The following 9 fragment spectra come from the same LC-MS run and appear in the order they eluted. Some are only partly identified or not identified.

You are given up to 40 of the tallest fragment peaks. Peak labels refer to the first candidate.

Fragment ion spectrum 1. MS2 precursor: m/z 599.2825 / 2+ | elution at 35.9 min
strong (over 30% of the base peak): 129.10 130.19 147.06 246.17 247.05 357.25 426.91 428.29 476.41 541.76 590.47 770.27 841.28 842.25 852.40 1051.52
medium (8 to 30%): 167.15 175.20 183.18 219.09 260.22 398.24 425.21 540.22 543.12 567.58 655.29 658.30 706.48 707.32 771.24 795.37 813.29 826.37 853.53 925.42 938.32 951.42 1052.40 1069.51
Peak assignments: 129.10 -> y1-H2O; 147.06 -> y1; 219.09 -> a2; 260.22 -> y2; 357.25 -> y3; 426.91 -> y7++; 428.29 -> y4; 476.41 -> y8++; 540.22 -> b4; 541.76 -> y9++; 590.47 -> precursor-H2O++; 655.29 -> b5; 658.30 -> y6; 770.27 -> b6; 771.24 -> b6 isotope; 813.29 -> a7; 841.28 -> b7; 842.25 -> b7 isotope; 852.40 -> y7; 853.53 -> y7 isotope; 938.32 -> b8; 951.42 -> y8; 1051.52 -> b9; 1052.40 -> b9 isotope
Top hit: DMVH(cam)DDAPLK (confidence 75%) or something else (confidence 25%)
Precursor neutral mass: 1196.550 Da

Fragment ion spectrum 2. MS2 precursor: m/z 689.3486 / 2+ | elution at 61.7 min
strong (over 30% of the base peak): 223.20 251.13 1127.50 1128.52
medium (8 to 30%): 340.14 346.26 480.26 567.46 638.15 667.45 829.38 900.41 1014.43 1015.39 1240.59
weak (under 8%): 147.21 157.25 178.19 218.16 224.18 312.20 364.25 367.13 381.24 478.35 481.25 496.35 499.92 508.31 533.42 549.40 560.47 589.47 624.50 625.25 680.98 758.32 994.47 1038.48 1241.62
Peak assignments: 223.20 -> a2; 251.13 -> b2; 346.26 -> b3-H2O; 364.25 -> b3; 478.35 -> b4; 480.26 -> y4; 481.25 -> y4 isotope; 549.40 -> b5; 758.32 -> y6; 829.38 -> y7; 900.41 -> y8; 1014.43 -> y9; 1015.39 -> y9 isotope; 1038.48 -> b10-H2O; 1127.50 -> y10; 1128.52 -> y10 isotope; 1240.59 -> y11; 1241.62 -> y11 isotope
Top hit: HILNAAYN(deam)TGFR (confidence 95%)
Formula: C62H92N18O18
Bonds covered: 7 of 11
Taxon: Danio rerio
Precursor neutral mass: 1376.683 Da
Residues whose order the peaks leave open: Y7-N8, T9-R12

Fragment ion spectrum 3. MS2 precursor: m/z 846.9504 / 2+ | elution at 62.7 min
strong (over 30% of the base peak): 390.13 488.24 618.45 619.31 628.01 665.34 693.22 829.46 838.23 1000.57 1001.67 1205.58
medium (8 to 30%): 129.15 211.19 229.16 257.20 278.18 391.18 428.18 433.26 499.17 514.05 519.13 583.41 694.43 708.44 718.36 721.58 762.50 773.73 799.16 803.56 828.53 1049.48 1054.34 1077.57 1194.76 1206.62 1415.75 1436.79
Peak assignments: 129.15 -> y1-H2O; 229.16 -> a2; 257.20 -> b2; 278.18 -> y2; 391.18 -> y3; 428.18 -> b4; 488.24 -> y4; 499.17 -> b5; 665.34 -> a7; 693.22 -> b7; 708.44 -> b14++; 838.23 -> precursor-H2O++; 1000.57 -> y9; 1001.67 -> y9 isotope; 1049.48 -> a11; 1077.57 -> b11; 1194.76 -> y11; 1205.58 -> b12; 1206.62 -> b12 isotope; 1415.75 -> b14; 1436.79 -> y14
Top hit: (+26)-VMGNAGHPSSLKPIMK (confidence 85%) or something else (confidence 15%)
Bonds covered: 8 of 15
Precursor neutral mass: 1691.886 Da
Residues whose order the peaks leave open: V1-M2, G3-N4, G6-H7, P8-L11, M15-K16

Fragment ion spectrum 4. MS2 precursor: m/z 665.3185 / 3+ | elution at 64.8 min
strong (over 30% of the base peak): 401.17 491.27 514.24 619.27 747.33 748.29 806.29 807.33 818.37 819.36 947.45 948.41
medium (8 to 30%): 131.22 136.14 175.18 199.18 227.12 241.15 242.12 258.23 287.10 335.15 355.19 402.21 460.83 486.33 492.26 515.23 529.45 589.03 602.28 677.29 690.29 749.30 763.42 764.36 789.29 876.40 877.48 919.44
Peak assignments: 136.14 -> imm. Y; 175.18 -> y1; 287.10 -> b2; 335.15 -> y2; 401.17 -> b3; 402.21 -> b3 isotope; 491.27 -> y4; 492.26 -> y4 isotope; 514.24 -> b4; 515.23 -> b4 isotope; 529.45 -> y10-H2O++; 589.03 -> b9++; 602.28 -> y5-NH3; 619.27 -> y5; 677.29 -> b5; 690.29 -> y6; 747.33 -> y7; 748.29 -> y7 isotope; 789.29 -> b6-NH3; 806.29 -> b6; 807.33 -> b6 isotope; 818.37 -> y8; 819.36 -> y8 isotope; 919.44 -> b7; 947.45 -> y9; 948.41 -> y9 isotope
Top hit: (cam)-TQNIYELQEAGAQGVC(cam)R (confidence 70%) or something else (confidence 30%)
Precursor neutral mass: 1992.934 Da

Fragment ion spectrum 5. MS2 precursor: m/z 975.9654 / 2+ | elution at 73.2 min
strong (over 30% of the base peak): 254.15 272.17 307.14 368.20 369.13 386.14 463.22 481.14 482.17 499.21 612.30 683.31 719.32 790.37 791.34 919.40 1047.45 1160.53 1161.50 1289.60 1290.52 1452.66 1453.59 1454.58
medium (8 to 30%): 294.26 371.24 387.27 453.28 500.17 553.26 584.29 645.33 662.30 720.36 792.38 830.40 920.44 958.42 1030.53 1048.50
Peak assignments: 254.15 -> b2-H2O; 272.17 -> b2; 307.14 -> y2; 368.20 -> b3-H2O; 386.14 -> b3; 387.27 -> b3 isotope; 463.22 -> y4; 481.14 -> b4-H2O; 482.17 -> b4-NH3; 499.21 -> b4; 500.17 -> b4 isotope; 662.30 -> y6 or b5; 719.32 -> y7; 720.36 -> y7 isotope; 790.37 -> y8; 919.40 -> y9; 1030.53 -> y10-NH3; 1047.45 -> y10; 1048.50 -> y10 isotope; 1160.53 -> y11; 1289.60 -> y12; 1452.66 -> y13
Top hit: (ac)-TQNIYELQEAGAQGVC(cam)K (confidence 55%) or something else (confidence 45%)
Precursor neutral mass: 1949.916 Da

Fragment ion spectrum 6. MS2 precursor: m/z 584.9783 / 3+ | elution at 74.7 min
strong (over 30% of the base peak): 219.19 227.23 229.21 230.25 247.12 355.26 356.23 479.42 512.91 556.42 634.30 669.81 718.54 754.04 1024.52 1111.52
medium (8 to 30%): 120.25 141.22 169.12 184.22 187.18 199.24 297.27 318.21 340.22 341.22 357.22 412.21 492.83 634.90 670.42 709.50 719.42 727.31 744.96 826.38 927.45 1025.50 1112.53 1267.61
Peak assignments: 120.25 -> imm. F; 219.19 -> a2; 229.21 -> b2-H2O; 247.12 -> b2; 318.21 -> b3; 356.23 -> b8-H2O++; 479.42 -> y13+++; 512.91 -> y8++; 556.42 -> y9++; 634.30 -> y11++; 669.81 -> y12++; 709.50 -> y13-H2O++ or y5-H2O; 718.54 -> y13++; 727.31 -> y5; 744.96 -> y14-H2O++; 754.04 -> y14++; 826.38 -> y6 or b9; 927.45 -> y7 or b10; 1024.52 -> y8; 1025.50 -> y8 isotope; 1111.52 -> y9; 1112.53 -> y9 isotope; 1267.61 -> y11
Top hit: VFAPAGVSPTVMNLH(cam)R (confidence 40%) or VFAPAGVSPTVM(cam)NLHR (confidence 35%) or something else (confidence 25%)
Localization is not certain.
Precursor neutral mass: 1751.913 Da

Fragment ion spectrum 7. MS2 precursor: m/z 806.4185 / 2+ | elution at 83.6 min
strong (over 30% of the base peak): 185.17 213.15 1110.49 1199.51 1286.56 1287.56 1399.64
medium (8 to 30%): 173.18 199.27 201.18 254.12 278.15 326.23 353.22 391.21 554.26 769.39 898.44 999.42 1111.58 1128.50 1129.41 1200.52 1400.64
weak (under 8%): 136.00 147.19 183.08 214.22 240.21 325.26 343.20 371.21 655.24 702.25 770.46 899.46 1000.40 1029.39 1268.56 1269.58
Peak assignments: 136.00 -> imm. Y; 147.19 -> y1; 185.17 -> a2; 213.15 -> b2; 278.15 -> y2; 326.23 -> b3; 391.21 -> y3; 554.26 -> y4; 655.24 -> y5; 769.39 -> y6; 770.46 -> y6 isotope; 898.44 -> y7; 899.46 -> y7 isotope; 999.42 -> y8; 1000.40 -> y8 isotope; 1110.49 -> y9-H2O; 1111.58 -> y9-H2O isotope; 1128.50 -> y9; 1129.41 -> y9 isotope; 1199.51 -> y10; 1200.52 -> y10 isotope; 1268.56 -> y11-H2O; 1286.56 -> y11; 1287.56 -> y11 isotope; 1399.64 -> y12; 1400.64 -> y12 isotope
Top hit: VLISAT(fo)TENTYLMK (confidence 85%) or something else (confidence 15%)
Formula: C71H118N16O24S
Bonds covered: 12 of 13
Precursor neutral mass: 1610.822 Da
Residues whose order the peaks leave open: V1-L2

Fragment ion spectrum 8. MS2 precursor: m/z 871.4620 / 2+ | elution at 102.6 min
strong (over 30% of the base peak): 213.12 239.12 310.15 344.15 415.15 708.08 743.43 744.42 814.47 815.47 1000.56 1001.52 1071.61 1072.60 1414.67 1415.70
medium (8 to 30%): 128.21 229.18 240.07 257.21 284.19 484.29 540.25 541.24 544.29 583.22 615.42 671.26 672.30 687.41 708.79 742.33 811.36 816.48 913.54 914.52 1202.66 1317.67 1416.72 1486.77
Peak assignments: 128.21 -> a1; 229.18 -> a2; 239.12 -> b2-H2O; 257.21 -> b2; 310.15 -> b3-H2O; 540.25 -> b5; 544.29 -> y5; 615.42 -> y6; 671.26 -> b6; 708.08 -> y15++; 742.33 -> b7; 743.43 -> y8; 744.42 -> y8 isotope; 811.36 -> b8-H2O; 814.47 -> y9; 913.54 -> y10; 1000.56 -> y11; 1071.61 -> y12; 1202.66 -> y13; 1317.67 -> y14; 1414.67 -> y15
Top hit: (ac)-ITAPDMASVAGAANVAIK (confidence 70%) or something else (confidence 30%)
Precursor neutral mass: 1740.909 Da

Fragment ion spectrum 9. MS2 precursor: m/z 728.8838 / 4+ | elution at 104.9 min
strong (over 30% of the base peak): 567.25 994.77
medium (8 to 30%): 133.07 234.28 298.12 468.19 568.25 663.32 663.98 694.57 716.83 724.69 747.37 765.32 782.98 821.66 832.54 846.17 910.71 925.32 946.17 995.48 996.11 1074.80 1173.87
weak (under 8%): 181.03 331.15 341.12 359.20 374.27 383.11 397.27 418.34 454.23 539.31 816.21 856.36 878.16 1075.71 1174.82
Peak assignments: -
Top hit: no peptide assigned
Precursor neutral mass: 2911.506 Da

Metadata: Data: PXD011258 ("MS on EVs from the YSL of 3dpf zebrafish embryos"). In terms of species, the sample is from Danio rerio. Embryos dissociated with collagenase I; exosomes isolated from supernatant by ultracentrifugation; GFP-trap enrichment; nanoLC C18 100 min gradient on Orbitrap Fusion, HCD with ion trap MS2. Recorded for this sample: material: extracellular vesicles. Enzymatic digestion was performed using trypsin. Instrument = LTQ Orbitrap; fragmentation = HCD. Low-resolution MS/MS; allow 0.5 m/z on fragment masses.